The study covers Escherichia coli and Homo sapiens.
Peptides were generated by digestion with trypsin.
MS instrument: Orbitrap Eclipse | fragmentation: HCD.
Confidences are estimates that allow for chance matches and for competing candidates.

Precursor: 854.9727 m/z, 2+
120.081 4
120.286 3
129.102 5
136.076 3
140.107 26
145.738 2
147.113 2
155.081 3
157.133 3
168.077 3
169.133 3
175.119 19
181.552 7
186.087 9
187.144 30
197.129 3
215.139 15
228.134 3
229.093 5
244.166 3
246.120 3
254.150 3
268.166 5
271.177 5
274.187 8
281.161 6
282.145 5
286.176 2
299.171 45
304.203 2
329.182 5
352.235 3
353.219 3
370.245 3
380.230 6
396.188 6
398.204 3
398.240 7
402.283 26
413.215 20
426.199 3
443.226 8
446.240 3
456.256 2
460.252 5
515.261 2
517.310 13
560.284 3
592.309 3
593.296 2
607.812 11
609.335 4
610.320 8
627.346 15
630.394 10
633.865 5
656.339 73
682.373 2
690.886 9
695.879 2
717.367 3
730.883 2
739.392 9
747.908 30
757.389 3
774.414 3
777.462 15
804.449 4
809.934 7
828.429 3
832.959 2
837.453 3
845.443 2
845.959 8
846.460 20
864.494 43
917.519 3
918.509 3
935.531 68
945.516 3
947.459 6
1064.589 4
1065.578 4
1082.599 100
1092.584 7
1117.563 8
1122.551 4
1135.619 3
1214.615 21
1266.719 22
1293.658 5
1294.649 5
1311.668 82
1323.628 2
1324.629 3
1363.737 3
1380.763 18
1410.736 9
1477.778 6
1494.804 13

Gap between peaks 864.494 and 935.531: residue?
The interval measures 71.037 and matches alanine (A), residue mass 71.037.

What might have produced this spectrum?
1. TLNNK(+56.03)FASFIDKVR (fairly high, 90%)

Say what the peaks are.
| m/z | ion |
|---|---|
| 175.119 | y1 |
| 274.187 | y2 |
| 402.283 | y3 |
| 517.310 | y4 |
| 630.394 | y5 |
| 777.462 | y6 |
| 864.494 | y7 |
| 935.531 | y8 |
| 1082.599 | y9 |
| 1266.719 | y10 |
| 633.865 | y10++ |
| 1380.763 | y11 |
| 690.886 | y11++ |
| 1494.804 | y12 |
| 747.908 | y12++ |
| 804.449 | y13++ |
| 215.139 | b2 |
| 329.182 | b3 |
| 443.226 | b4 |
| 627.346 | b5 |
| 774.414 | b6 |
| 917.519 | y8-H2O |
| 918.509 | y8-NH3 |
| 1064.589 | y9-H2O |
| 1065.578 | y9-NH3 |
| 1363.737 | y11-NH3 |
| 682.373 | y11-NH3++ |
| 1477.778 | y12-NH3 |
| 739.392 | y12-NH3++ |
| 197.129 | b2-H2O |
| 426.199 | b4-NH3 |
| 609.335 | b5-H2O |
| 610.320 | b5-NH3 |
| 757.389 | b6-NH3 |
| 828.429 | b7-NH3 |
| 187.144 | a2 |
| 846.460 | precursor-NH3++ |
| 228.134 | internal-LN |
| 229.093 | internal-NN |
| 271.177 | internal-NK(+56.03)-CO |
| 299.171 | internal-NK(+56.03) |
| 413.215 | internal-NNK(+56.03) |
| 446.240 | internal-NK(+56.03)F |
| 560.284 | internal-NNK(+56.03)F |
| 120.081 | Imm-F |